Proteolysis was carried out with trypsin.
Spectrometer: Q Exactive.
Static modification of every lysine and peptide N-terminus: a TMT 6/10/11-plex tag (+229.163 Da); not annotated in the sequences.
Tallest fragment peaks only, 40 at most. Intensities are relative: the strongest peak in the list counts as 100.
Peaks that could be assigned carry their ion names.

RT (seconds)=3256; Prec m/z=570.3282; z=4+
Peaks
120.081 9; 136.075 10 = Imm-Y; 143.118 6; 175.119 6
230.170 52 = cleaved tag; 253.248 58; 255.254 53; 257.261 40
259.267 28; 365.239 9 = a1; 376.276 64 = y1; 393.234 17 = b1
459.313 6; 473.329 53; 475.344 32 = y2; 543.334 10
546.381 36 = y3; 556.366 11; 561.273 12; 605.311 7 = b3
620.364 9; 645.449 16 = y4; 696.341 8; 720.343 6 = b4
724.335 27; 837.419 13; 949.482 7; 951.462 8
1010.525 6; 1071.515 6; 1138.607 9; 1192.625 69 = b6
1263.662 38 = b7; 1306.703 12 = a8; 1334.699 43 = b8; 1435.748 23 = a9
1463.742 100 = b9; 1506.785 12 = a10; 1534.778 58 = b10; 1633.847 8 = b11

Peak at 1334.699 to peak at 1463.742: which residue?
The spacing of 129.043 matches glutamate (E), whose residue mass is 129.043.

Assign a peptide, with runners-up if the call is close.
YPDDKDAAEAVVAVK (0.99)

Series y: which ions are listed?
y1, y2, y3 and y4.

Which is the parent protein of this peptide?
Universal stress protein phos34 (KIW84_044052, A0A9D5ASI6, Pisum sativum), residues 215 to 229.